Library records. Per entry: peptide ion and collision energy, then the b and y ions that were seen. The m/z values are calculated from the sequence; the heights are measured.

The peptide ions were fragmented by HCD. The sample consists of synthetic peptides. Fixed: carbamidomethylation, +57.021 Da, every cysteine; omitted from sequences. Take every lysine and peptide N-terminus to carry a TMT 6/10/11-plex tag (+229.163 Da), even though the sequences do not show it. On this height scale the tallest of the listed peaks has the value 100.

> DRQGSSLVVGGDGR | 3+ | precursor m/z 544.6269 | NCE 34
175.119 5 y1
232.140 100 y2
251.153 5 b2(2+)
280.643 2 y6(2+)
315.182 2 b3(2+)
343.693 1 b4(2+)
345.197 4 b1
387.209 2 b5(2+)
404.189 4 y4
430.725 9 b6(2+)
461.210 23 y5
487.267 23 b7(2+)
536.801 39 b8(2+)
560.279 23 y6
586.335 17 b9(2+)
614.846 5 b10(2+)
643.357 3 b11(2+)
644.342 4 y13(2+)
659.347 7 y7
700.870 55 b12(2+)
729.381 3 b13(2+)
772.431 2 y8
859.463 1 y9
860.442 1 b6
973.526 2 b7
1072.595 2 b8

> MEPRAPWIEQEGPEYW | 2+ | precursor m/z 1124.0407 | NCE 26
205.097 3 y1
361.211 10 b1
368.160 13 y2
490.253 63 b2
594.256 15 y4
651.277 20 y5
670.355 8 b9(2+)
734.384 8 b10(2+)
743.407 7 b4
780.320 3 y6
798.906 48 b11(2+)
814.444 10 b5
827.416 20 b12(2+)
875.943 5 b13(2+)
908.378 7 y7
940.464 83 b14(2+)
1021.996 100 b15(2+)
1037.421 5 y8
1097.576 3 b7
1210.660 10 b8
1339.703 10 b9
1467.762 3 b10
1596.804 5 b11
1757.828 5 y14

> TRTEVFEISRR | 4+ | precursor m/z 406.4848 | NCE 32
175.119 41 y1
209.630 6 y3(2+)
244.163 11 b2(2+)
266.172 79 y4(2+)
294.687 3 b3(2+)
330.693 6 y5(2+)
331.220 7 y2
359.208 43 b4(2+)
404.227 45 y6(2+)
408.742 36 b5(2+)
418.252 12 y3
431.574 3 y10(3+)
453.761 43 y7(2+)
482.277 51 b6(2+)
483.607 18 b10(3+)
518.283 21 y8(2+)
531.336 4 y4
546.798 100 b7(2+)
568.807 14 y9(2+)
603.340 5 b8(2+)
646.856 5 y10(2+)
660.379 3 y5
717.409 2 b4
807.447 2 y6
816.478 4 b5
963.546 2 b6
1092.589 3 b7

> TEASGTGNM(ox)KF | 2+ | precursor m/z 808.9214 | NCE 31
331.218 46 b1
460.260 100 b2
523.344 38 y2
531.298 58 b3
618.330 46 b4
670.380 12 y3
675.351 25 b5
726.382 79 b10(2+)
784.422 8 y4
833.420 25 b7
841.444 25 y5
942.492 8 y6
947.463 38 b8
999.513 25 y7
1086.545 38 y8
1157.582 33 y9
1286.625 25 y10

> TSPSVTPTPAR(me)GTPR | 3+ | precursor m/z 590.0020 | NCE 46
175.119 32 y1
272.172 19 y2
331.218 35 b1
373.219 2 y3
384.727 6 y7(2+)
418.250 71 b2
430.241 21 y4
483.778 5 y9(2+)
515.303 2 b3
534.301 3 y10(2+)
583.836 3 y11(2+)
602.335 100 b4
627.352 2 y12(2+)
675.878 8 y13(2+)
701.403 31 b5
719.394 4 y14(2+)
768.448 5 y7
797.444 2 b14(2+)
802.451 14 b6
966.548 6 y9
1067.596 2 y10

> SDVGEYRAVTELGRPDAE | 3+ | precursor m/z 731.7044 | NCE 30
431.177 13 y4
432.229 30 b2
518.767 17 b7(2+)
531.298 4 b3
588.319 30 b4
644.300 9 y6
654.343 4 b10(2+)
717.362 74 b5
718.865 26 b11(2+)
738.876 100 y13(2+)
757.384 13 y7
775.407 9 b12(2+)
803.917 4 b13(2+)
881.442 30 y16(2+)
886.427 4 y8
987.474 9 y9

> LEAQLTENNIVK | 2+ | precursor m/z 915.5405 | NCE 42
343.254 53 b1
376.276 77 y1
472.297 100 b2
475.344 44 y2
543.334 50 b3
588.428 13 y3
671.393 82 b4
702.471 7 y4
784.477 29 b5
816.514 9 y5
885.524 12 b6
945.557 5 y6
1014.567 9 b7
1046.604 5 y7
1128.610 11 b8
1159.688 3 y8
1242.653 8 b9
1355.737 2 b10

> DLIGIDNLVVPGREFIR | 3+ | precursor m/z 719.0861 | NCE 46
175.119 68 y1
288.203 6 y2
345.197 100 b1
435.271 16 y3
437.748 14 y7(2+)
458.281 73 b2
487.283 3 y8(2+)
536.817 1 y9(2+)
564.314 10 y4
571.365 52 b3
593.359 2 y10(2+)
628.387 85 b4
650.380 10 y11(2+)
720.415 1 y5
741.471 17 b5
777.437 1 y6
792.946 2 y14(2+)
856.498 49 b6
874.489 11 y7
970.541 31 b7
973.558 3 y8
1072.626 2 y9
1083.625 4 b8

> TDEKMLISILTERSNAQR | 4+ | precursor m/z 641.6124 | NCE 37
175.119 100 y1
366.199 33 y6(2+)
446.245 50 b2
466.776 33 b4(2+)
532.297 50 b5(2+)
575.290 33 y5
588.839 67 b6(2+)
637.844 33 y11(2+)
645.381 50 b7(2+)
663.720 17 y15(3+)
688.897 67 b8(2+)
694.386 17 y12(2+)
706.735 50 y16(3+)
745.077 17 y17(3+)
745.439 50 b9(2+)
797.110 33 b17(3+)

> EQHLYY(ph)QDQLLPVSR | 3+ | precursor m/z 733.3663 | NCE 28
175.119 7 y1
262.151 6 y2
312.669 21 b3(2+)
359.213 3 b1
369.211 31 b4(2+)
450.742 22 b5(2+)
458.272 100 y4
487.271 6 b2
571.356 34 y5
572.257 46 b6(2+)
624.330 26 b3
636.287 25 b7(2+)
684.440 22 y6
693.800 45 b8(2+)
731.342 5 y11(2+)
737.414 23 b4
757.829 69 b9(2+)
787.884 3 y12(2+)
812.499 22 y7
814.371 56 b10(2+)
870.913 25 b11(2+)
900.478 7 b5
927.526 19 y8
1055.584 10 y9
1143.507 5 b6
1298.614 12 y10
1461.677 5 y11